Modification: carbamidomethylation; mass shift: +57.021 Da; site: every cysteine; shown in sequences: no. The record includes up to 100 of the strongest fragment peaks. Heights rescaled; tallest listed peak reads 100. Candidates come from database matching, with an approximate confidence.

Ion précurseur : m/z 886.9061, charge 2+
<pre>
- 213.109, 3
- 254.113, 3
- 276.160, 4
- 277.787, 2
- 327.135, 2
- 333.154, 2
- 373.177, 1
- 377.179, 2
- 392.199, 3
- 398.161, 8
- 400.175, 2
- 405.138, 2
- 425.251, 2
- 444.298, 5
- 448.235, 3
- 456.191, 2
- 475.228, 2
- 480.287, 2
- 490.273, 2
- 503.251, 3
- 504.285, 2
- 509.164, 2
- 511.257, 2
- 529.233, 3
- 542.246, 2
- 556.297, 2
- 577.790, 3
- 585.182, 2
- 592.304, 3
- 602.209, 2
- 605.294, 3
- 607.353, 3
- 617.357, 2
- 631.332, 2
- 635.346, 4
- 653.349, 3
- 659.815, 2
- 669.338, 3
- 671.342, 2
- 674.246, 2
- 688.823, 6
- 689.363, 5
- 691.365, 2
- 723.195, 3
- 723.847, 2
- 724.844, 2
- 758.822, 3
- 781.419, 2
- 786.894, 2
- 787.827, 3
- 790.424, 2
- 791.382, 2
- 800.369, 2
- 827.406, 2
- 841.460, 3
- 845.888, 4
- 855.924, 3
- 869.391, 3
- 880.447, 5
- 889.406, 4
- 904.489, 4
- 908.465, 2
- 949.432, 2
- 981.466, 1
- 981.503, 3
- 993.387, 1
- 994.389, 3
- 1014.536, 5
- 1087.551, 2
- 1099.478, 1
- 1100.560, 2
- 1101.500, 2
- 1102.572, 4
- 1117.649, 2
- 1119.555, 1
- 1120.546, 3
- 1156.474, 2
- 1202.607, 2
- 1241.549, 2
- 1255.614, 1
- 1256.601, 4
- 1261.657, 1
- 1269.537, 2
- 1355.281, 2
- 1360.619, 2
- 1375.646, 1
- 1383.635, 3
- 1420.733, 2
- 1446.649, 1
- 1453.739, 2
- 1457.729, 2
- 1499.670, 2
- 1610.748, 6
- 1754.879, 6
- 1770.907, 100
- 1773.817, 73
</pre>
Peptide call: YYAGGCSPHYILN(deam)TR
Conf.: unlikely
Not ruled out: nothing close
Observed mass: 1771.798 Da
Labelled peaks:
- 327.135: b2
- 373.177: y3-18
- 504.285: y4
- 617.357: y5
- 659.815: y11^2
- 723.847: y13^2
- 993.387: b9
- 1014.536: y8
- 1241.549: a11
- 1269.537: b11
- 1375.646: y12

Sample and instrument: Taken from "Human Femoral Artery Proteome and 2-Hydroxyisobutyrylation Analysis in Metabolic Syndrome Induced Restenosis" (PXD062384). Sample origin: Homo sapiens. Cleaved with trypsin. The experiment used timsTOF Pro as its mass spectrometer. Processing: isotope clusters collapsed and converted to charge 1; other peaks left as measured.